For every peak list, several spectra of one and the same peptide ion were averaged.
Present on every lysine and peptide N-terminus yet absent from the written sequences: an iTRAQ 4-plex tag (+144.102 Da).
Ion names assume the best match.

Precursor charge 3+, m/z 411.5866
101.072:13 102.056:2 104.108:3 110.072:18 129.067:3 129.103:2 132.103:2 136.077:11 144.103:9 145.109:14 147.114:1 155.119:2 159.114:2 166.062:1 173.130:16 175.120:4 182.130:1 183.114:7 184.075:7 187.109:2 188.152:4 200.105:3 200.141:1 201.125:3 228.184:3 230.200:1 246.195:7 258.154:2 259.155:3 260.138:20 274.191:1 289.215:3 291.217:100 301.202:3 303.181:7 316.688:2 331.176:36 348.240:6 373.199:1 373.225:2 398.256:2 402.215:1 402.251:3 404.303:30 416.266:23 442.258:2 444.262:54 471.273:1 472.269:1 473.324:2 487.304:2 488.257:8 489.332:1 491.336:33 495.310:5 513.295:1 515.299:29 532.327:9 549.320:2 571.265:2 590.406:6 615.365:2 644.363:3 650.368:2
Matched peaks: 291.22: y1 +K; 404.30: y2 +L; 491.34: y3 +S; 590.41: y4 +V; 260.14: b1 +D; 331.18: b2 +A; 444.26: b3 +L; 515.30: b4 +A; 274.19: y1-NH3; 473.32: y3-H2O; 303.18: a2; 416.27: a3; 487.30: a4; 159.11: int VS-CO; 173.13: int SL-CO; 183.11: int SL-H2O; 187.11: int VS; 200.11: int AQ; 201.13: int SL; 101.07: immonium Q; 145.11: whole tag
Peptide candidates:
1. DALAQVSLK (99%)
Explained intensity: 73%

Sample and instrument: Source organism: Plasmodium falciparum. These are HCD spectra.